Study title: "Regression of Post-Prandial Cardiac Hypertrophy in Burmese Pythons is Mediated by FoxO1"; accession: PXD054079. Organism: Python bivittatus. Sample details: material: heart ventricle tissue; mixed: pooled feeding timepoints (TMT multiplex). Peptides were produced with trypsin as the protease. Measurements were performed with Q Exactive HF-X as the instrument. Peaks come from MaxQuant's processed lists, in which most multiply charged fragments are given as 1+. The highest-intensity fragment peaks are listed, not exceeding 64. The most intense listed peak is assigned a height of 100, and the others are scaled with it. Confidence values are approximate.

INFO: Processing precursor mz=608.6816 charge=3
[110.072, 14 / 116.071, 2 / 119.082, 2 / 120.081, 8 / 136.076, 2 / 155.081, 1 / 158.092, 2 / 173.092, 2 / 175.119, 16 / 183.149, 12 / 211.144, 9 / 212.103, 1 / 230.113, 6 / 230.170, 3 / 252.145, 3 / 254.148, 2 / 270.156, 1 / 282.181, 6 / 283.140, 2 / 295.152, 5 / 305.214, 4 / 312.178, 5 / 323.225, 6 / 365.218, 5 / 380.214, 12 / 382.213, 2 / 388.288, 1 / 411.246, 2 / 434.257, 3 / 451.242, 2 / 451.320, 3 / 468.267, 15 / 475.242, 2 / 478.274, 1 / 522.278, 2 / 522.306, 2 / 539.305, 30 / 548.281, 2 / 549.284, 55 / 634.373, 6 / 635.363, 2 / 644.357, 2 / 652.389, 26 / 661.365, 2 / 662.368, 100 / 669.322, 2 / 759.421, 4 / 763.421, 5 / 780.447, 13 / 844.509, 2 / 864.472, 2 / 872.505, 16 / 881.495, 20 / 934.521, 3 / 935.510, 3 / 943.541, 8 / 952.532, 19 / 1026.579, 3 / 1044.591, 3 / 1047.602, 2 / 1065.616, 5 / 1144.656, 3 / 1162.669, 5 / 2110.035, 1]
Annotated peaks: immonium H at 110.072 | internal AT-H2O at 155.081 | y1-NH3 at 158.092 | internal AT at 173.092 | y1 at 175.119 | internal IP-CO at 183.149 | internal IP at 211.144 | internal TQ-H2O at 212.103 | internal TQ at 230.113 | y5²⁺ at 270.156 | internal PLA at 282.181 | y2-NH3 at 295.152 | tag ion at 305.214 | y2 at 312.178 | y7-NH3²⁺ at 382.213 | y3 at 411.246 | b1 at 434.257 | y4-NH3 at 451.242 | y4 at 468.267 | y5-NH3 at 522.278 | y5 at 539.305 | b2 at 549.284 | a3 at 634.373 | y6-NH3 at 635.363 | b3-H2O at 644.357 | y6 at 652.389 | b3 at 662.368 | b4 at 759.421 | y7-NH3 at 763.421 | y7 at 780.447 | a5 at 844.509 | y8-NH3 at 864.472 | b5 at 872.505 | y8 at 881.495 | y9-H2O at 934.521 | y9-NH3 at 935.510 | b6 at 943.541 | y9 at 952.532 | b7-H2O at 1026.579 | b7 at 1044.591 | y10-H2O at 1047.602 | y10 at 1065.616 | y11-H2O at 1144.656 | y11 at 1162.669
Best hit: [TMTpro]-EDIPLATQLAGVHR
Chance of being right: 99%
PTMs: a TMTpro tag on the N-terminus; Formula: C74[13C]7H135N21[15N]2O24; Calculated monoisotopic mass: 1823.0226 Da; Mass error: +0.2 ppm; Backbone bonds with an ion: 13 of 13; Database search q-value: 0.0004; Organism: Python bivittatus; Order not fixed by the main ion series: none